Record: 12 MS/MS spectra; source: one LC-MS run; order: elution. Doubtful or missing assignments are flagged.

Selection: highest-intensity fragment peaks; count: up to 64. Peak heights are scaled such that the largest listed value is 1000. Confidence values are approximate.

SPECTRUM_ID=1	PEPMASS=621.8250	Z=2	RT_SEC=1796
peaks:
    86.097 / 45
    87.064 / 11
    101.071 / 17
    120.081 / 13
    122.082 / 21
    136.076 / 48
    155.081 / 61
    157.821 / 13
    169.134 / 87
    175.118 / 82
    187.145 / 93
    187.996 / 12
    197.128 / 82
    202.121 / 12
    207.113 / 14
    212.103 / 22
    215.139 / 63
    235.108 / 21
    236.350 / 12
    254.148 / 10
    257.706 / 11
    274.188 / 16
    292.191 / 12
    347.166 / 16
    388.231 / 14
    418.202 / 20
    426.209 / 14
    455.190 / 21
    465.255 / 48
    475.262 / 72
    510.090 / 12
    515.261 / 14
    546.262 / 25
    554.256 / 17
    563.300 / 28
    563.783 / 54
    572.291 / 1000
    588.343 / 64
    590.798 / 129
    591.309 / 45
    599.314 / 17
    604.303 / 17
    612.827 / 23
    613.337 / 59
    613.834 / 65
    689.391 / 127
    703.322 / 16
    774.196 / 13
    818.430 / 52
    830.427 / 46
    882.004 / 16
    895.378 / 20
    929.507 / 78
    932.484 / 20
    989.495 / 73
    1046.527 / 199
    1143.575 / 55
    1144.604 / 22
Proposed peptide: VPGGNETISNVR 0.99
Theoretical neutral mass: 1241.6364 Da; Error: -0.8 ppm; Neutral mass: 1241.635 Da
Identified fragments:
mz,ion
175.12,y_1
274.19,y_2
388.23,y_3
475.26,y_4
588.34,y_5
689.39,y_6
818.43,y_7
932.48,y_8
989.50,y_9
1046.53,y_10
1143.58,y_11
572.29,y_11^2
197.13,b_2
254.15,b_3
554.26,b_6
563.78,y_11-NH3^2
169.13,a_2
612.83,prec-H2O^2
155.08,int. PG
187.15,int. TI-CO
212.10,int. PGG
215.14,int. TI
455.19,int. PGGNE
86.10,imm. L/I

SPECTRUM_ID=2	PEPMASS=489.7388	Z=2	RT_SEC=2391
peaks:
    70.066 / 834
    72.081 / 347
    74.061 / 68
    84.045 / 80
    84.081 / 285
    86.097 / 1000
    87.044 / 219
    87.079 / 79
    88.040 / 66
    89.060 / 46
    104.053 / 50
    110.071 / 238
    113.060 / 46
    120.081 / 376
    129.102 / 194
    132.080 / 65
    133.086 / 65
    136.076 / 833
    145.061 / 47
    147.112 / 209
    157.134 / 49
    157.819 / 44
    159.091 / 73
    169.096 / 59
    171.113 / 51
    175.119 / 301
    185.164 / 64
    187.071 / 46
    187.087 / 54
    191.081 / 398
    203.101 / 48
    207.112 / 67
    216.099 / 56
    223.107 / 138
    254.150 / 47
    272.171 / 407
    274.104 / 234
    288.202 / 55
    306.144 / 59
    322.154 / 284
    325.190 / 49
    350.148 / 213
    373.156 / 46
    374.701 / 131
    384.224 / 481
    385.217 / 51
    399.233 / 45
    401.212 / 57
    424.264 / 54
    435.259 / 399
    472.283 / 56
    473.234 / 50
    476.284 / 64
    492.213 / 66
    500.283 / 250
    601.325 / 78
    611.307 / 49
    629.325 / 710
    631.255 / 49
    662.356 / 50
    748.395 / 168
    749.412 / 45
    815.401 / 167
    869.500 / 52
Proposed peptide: YWEVEPR 0.99
Theoretical neutral mass: 977.4607 Da; Error: +2.4 ppm; Neutral mass: 977.463 Da
Identified fragments:
mz,ion
175.12,y_1
272.17,y_2
401.21,y_3
500.28,y_4
629.33,y_5
815.40,y_6
350.15,b_2
611.31,y_5-H2O
322.15,a_2
70.07,imm. P
72.08,imm. V
84.05,imm. E-H2O
136.08,imm. Y
159.09,imm. W

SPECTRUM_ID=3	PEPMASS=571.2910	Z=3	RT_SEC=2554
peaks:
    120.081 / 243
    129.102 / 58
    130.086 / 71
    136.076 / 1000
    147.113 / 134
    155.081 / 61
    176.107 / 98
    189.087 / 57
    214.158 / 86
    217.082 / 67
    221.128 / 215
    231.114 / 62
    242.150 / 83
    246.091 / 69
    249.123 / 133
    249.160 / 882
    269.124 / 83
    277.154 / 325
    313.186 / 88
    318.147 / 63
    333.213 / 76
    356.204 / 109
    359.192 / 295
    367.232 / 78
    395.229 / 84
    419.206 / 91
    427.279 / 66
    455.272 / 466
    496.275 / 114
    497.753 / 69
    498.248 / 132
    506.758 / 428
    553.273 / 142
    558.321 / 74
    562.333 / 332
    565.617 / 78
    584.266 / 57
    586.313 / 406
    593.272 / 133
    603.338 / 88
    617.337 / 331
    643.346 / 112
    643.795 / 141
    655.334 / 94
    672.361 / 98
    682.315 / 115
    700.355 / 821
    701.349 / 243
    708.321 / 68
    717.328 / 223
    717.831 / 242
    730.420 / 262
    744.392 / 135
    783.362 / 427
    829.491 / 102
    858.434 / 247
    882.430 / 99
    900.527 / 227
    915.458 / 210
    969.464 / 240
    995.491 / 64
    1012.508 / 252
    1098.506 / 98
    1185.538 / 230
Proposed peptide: RQAVMNPGNTFYSVK 0.99
Theoretical neutral mass: 1710.8512 Da; Error: -0.0 ppm; Neutral mass: 1710.851 Da
Identified fragments:
mz,ion
147.11,y_1
333.21,y_3
496.28,y_4
643.35,y_5
744.39,y_6
858.43,y_7
915.46,y_8
1012.51,y_9
506.76,y_9^2
356.20,b_3
455.27,b_4
586.31,b_5
700.36,b_6
129.10,y_1-H2O
130.09,y_1-NH3
995.49,y_9-NH3
497.75,y_9-H2O^2
498.25,y_9-NH3^2
419.21,b_8-NH3^2
427.28,a_4
558.32,a_5
672.36,a_6
565.62,prec-NH3^3
155.08,int. PG
221.13,int. TF-CO
231.11,int. VM
246.09,int. MN
249.12,int. TF
269.12,int. NPG
120.08,imm. F
136.08,imm. Y
Probable co-eluting peptide: YLFTSESVTEGHPDK (3+), giving b_2 277.15, y_3 359.19, y_5 553.27, y_6 682.32, y_7 783.36, y_8 882.43, y_9 969.46, y_10 1098.51, y_11 1185.54

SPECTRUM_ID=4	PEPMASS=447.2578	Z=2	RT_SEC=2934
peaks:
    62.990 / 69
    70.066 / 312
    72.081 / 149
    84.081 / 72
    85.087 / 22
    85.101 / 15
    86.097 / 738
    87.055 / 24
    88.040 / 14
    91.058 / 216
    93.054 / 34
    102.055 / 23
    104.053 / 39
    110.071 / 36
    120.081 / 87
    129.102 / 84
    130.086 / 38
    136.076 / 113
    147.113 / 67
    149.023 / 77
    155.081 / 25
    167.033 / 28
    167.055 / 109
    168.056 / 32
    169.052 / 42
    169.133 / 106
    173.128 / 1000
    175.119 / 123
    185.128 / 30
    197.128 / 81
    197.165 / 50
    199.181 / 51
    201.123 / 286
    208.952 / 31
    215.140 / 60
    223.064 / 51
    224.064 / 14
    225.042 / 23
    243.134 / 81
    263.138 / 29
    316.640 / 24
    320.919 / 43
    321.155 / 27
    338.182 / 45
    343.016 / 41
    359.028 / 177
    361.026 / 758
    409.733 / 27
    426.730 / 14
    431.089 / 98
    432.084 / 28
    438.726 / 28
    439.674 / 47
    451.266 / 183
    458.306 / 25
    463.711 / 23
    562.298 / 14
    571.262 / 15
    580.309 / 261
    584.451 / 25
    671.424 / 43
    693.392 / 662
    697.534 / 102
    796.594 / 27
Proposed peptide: SILEIYR 0.98
Theoretical neutral mass: 892.5018 Da; Error: -0.9 ppm; Neutral mass: 892.501 Da
Identified fragments:
mz,ion
175.12,y_1
338.18,y_2
451.27,y_3
580.31,y_4
693.39,y_5
201.12,b_2
321.16,y_2-NH3
562.30,y_4-H2O
173.13,a_2
215.14,int. LE-CO
243.13,int. LE
86.10,imm. L/I
102.06,imm. E
136.08,imm. Y

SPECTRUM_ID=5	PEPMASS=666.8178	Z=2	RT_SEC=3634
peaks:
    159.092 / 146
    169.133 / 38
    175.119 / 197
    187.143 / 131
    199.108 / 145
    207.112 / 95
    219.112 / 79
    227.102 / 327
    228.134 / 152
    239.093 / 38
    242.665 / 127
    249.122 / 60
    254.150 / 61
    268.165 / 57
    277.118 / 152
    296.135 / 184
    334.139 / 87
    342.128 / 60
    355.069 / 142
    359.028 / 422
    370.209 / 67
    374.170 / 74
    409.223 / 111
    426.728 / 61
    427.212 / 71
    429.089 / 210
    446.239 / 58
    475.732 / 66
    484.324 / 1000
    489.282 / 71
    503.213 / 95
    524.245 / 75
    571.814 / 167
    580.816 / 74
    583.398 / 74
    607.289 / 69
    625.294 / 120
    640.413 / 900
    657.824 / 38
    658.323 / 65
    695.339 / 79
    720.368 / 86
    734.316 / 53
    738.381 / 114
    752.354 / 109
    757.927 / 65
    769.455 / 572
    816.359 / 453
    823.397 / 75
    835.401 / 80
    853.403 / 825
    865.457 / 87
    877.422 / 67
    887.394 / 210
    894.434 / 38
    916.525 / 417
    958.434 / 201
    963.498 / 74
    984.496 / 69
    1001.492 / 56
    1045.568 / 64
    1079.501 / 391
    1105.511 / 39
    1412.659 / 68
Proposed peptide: GGLFAAPDFYM[+15.9949]K 0.90
Theoretical neutral mass: 1331.6220 Da; Error: -0.7 ppm; Neutral mass: 1331.621 Da
Identified fragments:
mz,ion
816.36,y_6
887.39,y_7
958.43,y_8
228.13,b_3
446.24,b_5
277.12,y_2-NH3
823.40,y_7-CH4SO
894.43,y_8-CH4SO

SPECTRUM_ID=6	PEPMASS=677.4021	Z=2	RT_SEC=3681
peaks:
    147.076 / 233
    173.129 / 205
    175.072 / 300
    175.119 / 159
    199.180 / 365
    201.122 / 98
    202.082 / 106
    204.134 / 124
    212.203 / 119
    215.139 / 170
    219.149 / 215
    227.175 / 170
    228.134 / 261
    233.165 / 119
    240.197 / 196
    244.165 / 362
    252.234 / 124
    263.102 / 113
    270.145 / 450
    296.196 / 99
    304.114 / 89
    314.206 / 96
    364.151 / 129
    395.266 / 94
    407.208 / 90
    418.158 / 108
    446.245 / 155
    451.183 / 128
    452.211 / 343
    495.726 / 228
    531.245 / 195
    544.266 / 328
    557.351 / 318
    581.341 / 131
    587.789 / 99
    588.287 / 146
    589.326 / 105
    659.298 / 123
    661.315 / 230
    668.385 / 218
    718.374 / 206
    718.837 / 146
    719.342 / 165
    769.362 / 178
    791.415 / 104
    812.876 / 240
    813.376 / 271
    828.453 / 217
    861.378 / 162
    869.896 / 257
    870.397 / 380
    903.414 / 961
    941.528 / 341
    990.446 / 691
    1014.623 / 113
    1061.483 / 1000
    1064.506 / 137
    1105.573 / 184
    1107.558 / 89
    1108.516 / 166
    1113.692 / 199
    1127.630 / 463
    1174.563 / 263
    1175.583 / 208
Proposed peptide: LLSVIEQDIVPK 0.90
Theoretical neutral mass: 1352.7915 Da; Error: -1.4 ppm; Neutral mass: 1352.790 Da
Identified fragments:
mz,ion
244.17,y_2
828.45,y_7
941.53,y_8
1127.63,y_10
227.18,b_2
314.21,b_3
296.20,b_3-H2O
395.27,b_4-H2O
199.18,a_2

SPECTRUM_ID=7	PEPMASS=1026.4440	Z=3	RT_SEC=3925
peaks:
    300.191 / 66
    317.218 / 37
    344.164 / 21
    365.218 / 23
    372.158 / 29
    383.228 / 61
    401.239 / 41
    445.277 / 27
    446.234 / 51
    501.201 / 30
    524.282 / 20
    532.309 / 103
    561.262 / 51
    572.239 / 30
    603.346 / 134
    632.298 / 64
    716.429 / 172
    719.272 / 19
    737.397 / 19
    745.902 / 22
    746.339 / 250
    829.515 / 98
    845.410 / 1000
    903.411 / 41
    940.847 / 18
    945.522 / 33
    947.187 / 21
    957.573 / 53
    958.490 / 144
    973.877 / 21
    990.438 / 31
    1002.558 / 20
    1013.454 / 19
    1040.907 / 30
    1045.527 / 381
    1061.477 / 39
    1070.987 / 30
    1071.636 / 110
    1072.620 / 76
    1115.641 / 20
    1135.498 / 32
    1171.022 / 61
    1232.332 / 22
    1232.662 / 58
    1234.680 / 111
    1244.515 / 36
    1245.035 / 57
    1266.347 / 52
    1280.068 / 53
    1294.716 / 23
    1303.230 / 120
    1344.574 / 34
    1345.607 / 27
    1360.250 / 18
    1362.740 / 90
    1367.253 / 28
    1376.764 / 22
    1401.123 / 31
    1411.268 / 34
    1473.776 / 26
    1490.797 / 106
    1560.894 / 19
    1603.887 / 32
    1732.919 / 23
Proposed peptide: EM[+15.9949]IEAM[+15.9949]AEDSSLNSTDFIASPFDHMTR 0.90
Theoretical neutral mass: 3076.3100 Da; Error: +0.1 ppm; Neutral mass: 3076.310 Da
Identified fragments:
mz,ion
903.41,y_7
990.44,y_8
1061.48,y_9
1013.45,y_18^2
1070.99,y_19^2
1135.50,y_20^2
1171.02,y_21^2
1280.07,y_23^2
1344.57,y_24^2
1401.12,y_25^2
372.16,b_3-H2O
501.20,b_4-H2O
572.24,b_5-H2O
719.27,b_6-H2O

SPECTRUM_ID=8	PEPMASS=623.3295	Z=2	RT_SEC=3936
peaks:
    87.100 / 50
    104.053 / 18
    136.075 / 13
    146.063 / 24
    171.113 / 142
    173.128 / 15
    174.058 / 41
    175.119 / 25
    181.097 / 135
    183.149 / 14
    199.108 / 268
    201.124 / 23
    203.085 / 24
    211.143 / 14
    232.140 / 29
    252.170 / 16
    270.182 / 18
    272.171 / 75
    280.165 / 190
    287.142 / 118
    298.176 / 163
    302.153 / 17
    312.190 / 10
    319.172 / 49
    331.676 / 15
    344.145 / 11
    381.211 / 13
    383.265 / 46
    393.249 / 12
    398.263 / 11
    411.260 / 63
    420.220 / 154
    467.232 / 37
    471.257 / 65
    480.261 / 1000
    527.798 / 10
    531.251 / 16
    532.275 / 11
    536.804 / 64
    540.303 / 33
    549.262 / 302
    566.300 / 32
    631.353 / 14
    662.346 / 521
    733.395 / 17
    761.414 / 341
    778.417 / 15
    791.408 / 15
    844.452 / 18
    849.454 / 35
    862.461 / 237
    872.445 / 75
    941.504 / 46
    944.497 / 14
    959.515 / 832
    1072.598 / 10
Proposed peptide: [+42.0106]-MIPTVIETSGR 0.99
Theoretical neutral mass: 1244.6435 Da; Error: +0.8 ppm; Neutral mass: 1244.644 Da
Identified fragments:
mz,ion
175.12,y_1
232.14,y_2
319.17,y_3
420.22,y_4
549.26,y_5
662.35,y_6
331.68,y_6^2
761.41,y_7
381.21,y_7^2
862.46,y_8
959.52,y_9
480.26,y_9^2
1072.60,y_10
536.80,y_10^2
174.06,b_1
287.14,b_2
531.25,y_5-H2O
844.45,y_8-H2O
941.50,y_9-H2O
471.26,y_9-H2O^2
527.80,y_10-H2O^2
467.23,b_4-H2O
566.30,b_5-H2O
146.06,a_1
171.11,int. PT-CO
173.13,int. TV-CO
181.10,int. PT-H2O
183.15,int. IP-CO
199.11,int. PT
201.12,int. TV
211.14,int. IP
280.17,int. PTV-H2O
298.18,int. PTV
312.19,int. IPT
411.26,int. IPTV
540.30,int. PTVIE
104.05,imm. M

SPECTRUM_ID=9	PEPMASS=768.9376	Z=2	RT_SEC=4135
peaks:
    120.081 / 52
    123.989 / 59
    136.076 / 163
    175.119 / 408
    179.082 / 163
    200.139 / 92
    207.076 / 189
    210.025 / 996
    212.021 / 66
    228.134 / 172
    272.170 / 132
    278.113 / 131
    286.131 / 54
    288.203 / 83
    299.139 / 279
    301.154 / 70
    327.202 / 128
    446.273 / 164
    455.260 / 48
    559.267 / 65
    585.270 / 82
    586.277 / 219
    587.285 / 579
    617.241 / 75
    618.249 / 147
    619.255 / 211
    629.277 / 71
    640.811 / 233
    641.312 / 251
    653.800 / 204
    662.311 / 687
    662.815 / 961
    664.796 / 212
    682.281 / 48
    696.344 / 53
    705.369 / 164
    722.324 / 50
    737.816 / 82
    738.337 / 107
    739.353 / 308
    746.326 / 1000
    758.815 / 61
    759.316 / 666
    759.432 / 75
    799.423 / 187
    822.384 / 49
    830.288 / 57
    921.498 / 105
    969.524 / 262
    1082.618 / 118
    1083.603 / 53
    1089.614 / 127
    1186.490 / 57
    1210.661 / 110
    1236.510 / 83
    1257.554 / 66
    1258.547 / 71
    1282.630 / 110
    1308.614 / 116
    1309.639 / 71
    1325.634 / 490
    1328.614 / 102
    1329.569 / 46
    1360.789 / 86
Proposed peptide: NLVQLGIGGWQVPR 0.90
Theoretical neutral mass: 1535.8572 Da; Error: +2.2 ppm; Neutral mass: 1535.861 Da
Identified fragments:
mz,ion
175.12,y_1
272.17,y_2
799.42,y_7
969.52,y_9
1082.62,y_10
1210.66,y_11
228.13,b_2
327.20,b_3
455.26,b_4
200.14,a_2

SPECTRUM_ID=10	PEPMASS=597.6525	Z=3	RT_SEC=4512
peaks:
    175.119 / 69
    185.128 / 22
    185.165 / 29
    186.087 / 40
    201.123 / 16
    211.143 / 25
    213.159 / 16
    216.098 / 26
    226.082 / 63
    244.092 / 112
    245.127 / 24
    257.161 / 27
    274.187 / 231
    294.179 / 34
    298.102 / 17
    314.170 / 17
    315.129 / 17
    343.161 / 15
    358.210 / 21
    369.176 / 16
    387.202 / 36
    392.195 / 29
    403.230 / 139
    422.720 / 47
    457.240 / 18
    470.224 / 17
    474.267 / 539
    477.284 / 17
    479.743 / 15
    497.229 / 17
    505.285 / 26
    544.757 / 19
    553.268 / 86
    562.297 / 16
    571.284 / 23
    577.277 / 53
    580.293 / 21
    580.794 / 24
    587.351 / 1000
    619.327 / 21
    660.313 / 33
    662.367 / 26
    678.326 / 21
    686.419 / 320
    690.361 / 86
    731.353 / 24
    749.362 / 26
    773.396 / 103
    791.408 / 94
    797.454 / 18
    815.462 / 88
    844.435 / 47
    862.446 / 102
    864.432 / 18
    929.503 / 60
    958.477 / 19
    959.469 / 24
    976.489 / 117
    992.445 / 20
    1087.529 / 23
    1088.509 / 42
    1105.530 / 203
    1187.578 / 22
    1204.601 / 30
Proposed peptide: LPFFGGATANEVLAEVR 0.99
Theoretical neutral mass: 1789.9363 Da; Error: -0.3 ppm; Neutral mass: 1789.936 Da
Identified fragments:
mz,ion
175.12,y_1
274.19,y_2
403.23,y_3
474.27,y_4
587.35,y_5
294.18,y_5^2
686.42,y_6
815.46,y_7
929.50,y_8
211.14,b_2
358.21,b_3
505.29,b_4
562.30,b_5
619.33,b_6
690.36,b_7
791.41,b_8
862.45,b_9
976.49,b_10
1105.53,b_11
1204.60,b_12
257.16,y_2-NH3
457.24,y_4-NH3
797.45,y_7-H2O
773.40,b_8-H2O
844.44,b_9-H2O
958.48,b_10-H2O
959.47,b_10-NH3
1087.53,b_11-H2O
1088.51,b_11-NH3
1187.58,b_12-NH3
477.28,a_4
662.37,a_7
185.13,int. LA
185.17,int. VL-CO
186.09,int. AN
213.16,int. VL
216.10,int. NE-CO
226.08,int. NE-H2O
244.09,int. NE
245.13,int. PF
314.17,int. LAE
315.13,int. ANE
343.16,int. NEV
392.20,int. PFF
577.28,int. PFFGGA

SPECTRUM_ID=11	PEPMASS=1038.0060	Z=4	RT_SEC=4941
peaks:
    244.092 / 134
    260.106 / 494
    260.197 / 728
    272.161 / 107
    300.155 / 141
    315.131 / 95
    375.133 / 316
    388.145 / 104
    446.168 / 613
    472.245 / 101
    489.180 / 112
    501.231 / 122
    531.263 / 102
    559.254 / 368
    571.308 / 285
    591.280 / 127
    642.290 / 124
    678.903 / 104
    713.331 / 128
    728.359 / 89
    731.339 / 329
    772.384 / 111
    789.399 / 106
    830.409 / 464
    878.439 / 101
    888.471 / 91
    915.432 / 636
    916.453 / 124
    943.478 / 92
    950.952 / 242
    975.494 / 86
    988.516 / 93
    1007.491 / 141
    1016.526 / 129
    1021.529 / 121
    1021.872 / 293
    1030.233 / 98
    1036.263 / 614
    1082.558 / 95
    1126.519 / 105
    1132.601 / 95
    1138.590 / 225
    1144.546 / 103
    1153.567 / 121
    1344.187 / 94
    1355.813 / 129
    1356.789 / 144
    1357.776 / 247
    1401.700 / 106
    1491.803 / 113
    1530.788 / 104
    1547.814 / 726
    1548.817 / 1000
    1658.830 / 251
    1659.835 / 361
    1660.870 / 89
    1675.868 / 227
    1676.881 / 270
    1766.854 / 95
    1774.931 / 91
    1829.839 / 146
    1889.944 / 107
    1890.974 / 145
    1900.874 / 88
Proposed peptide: GAMAYTIVVAANANDPATLQYLAPYTGATLAEHFM[+15.9949]YQGK 0.60
Neutral mass: 4147.995 Da
Identified fragments:
mz,ion
642.29,y_5
1126.52,y_9
1829.84,y_16
915.43,y_16^2
1900.87,y_17
950.95,y_17^2
1007.49,y_18^2
1344.19,y_24^2
1401.70,y_25^2
260.11,b_3
975.49,y_18-CH4SO^2
1144.55,y_20-NH3^2
789.40,b_8-H2O
888.47,b_9-H2O

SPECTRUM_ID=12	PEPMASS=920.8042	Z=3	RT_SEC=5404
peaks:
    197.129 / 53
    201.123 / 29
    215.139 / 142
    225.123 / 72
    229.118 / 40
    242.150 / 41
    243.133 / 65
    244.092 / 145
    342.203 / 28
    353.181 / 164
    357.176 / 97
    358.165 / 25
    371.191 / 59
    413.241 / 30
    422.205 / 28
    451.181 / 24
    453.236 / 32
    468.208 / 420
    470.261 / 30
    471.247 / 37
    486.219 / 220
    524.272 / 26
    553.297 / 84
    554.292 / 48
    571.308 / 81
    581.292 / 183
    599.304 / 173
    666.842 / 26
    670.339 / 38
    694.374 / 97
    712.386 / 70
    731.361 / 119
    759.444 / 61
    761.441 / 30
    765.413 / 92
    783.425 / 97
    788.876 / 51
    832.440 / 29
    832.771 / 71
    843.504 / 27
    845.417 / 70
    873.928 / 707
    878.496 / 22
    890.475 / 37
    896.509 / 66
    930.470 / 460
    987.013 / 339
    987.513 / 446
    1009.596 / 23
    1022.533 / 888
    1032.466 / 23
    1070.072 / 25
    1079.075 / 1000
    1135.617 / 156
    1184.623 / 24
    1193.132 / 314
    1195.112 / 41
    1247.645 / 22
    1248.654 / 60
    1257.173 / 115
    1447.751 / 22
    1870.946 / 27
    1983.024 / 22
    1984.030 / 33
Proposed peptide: DLLDFNADQPAISLEEVESVESIVK 0.90
Theoretical neutral mass: 2759.3753 Da; Error: +5.6 ppm; Neutral mass: 2759.391 Da
Identified fragments:
mz,ion
761.44,y_7
890.48,y_8
1247.65,y_11
1447.75,y_13
229.12,b_2
342.20,b_3
1032.47,b_9
215.14,y_4-NH3^2
201.12,a_2

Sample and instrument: Sample: Synechocystis sp. PCC 6803 substr. GT-S. Recorded for this sample: treatment: BS3 chemical cross-linking. Peptides were generated by digestion with trypsin. MS/MS acquired on Q Exactive HF.